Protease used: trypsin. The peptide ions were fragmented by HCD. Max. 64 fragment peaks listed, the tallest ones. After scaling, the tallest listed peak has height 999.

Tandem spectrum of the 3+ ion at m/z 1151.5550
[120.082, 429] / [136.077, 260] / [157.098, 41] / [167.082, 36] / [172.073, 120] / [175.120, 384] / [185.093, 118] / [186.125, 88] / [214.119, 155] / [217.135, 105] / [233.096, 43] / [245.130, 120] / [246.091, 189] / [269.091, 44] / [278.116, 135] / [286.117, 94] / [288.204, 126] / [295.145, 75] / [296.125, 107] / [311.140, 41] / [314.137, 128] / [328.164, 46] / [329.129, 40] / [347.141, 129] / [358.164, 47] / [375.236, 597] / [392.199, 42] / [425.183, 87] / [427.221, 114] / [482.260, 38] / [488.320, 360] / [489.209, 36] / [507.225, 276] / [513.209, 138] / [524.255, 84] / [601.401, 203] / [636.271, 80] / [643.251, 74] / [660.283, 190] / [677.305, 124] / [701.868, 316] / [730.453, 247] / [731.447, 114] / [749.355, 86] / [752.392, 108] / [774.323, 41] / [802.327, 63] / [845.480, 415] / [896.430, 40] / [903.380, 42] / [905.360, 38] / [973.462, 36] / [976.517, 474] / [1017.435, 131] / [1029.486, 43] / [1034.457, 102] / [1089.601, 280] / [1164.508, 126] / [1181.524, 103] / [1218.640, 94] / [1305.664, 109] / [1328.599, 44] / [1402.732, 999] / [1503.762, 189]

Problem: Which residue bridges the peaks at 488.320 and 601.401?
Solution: The residue mass of leucine or isoleucine (L/I) is 113.084, which matches the gap of 113.081.

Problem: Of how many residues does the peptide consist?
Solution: It has 29 residues.

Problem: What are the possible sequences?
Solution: GNNPFFDELFFYNVNMTPSELMDEIISIR - 0.99

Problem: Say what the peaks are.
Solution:
- imm(F), 120.08
- imm(Y), 136.08
- PS-CO internal, 157.10
- PS-H2O internal, 167.08
- b_2+, 172.07
- y_1+, 175.12
- PS internal, 185.09
- NV-CO internal, 186.13
- NV internal, 214.12
- PF-CO internal, 217.14
- MT internal, 233.10
- PF internal, 245.13
- NM internal, 246.09
- b_3-NH3+, 269.09
- YN internal, 278.12
- b_3+, 286.12
- y_2+, 288.20
- FF internal, 295.15
- PSE-H2O internal, 296.13
- FY internal, 311.14
- PSE internal, 314.14
- NVN internal, 328.16
- NMT-H2O internal, 329.13
- NMT internal, 347.14
- DEL internal, 358.16
- y_3+, 375.24
- PFF internal, 392.20
- FYN internal, 425.18
- PSEL internal, 427.22
- y_4+, 488.32
- PFFD internal, 507.23
- b_5-NH3+, 513.21
- FYNV internal, 524.26
- y_5+, 601.40
- PFFDE internal, 636.27
- b_6-NH3+, 660.28
- b_6+, 677.31
- y_12++, 701.87
- y_6+, 730.45
- PFFDEL internal, 749.36
- y_13++, 752.39
- b_7-H2O+, 774.32
- y_7+, 845.48
- y_8+, 976.52
- b_9-NH3+, 1017.44
- b_9+, 1034.46
- y_9+, 1089.60
- b_10-NH3+, 1164.51
- b_10+, 1181.52
- y_10+, 1218.64
- y_11+, 1305.66
- b_11+, 1328.60
- y_12+, 1402.73
- y_13+, 1503.76

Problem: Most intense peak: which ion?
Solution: What appears at m/z 1402.732 is y_12+, namely the last 12 residues (PSELMDEIISIR), charge 1+.

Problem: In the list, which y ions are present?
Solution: y1, y2, y3, y4, y5, y6, y7, y8, y9, y10, y11, y12 and y13.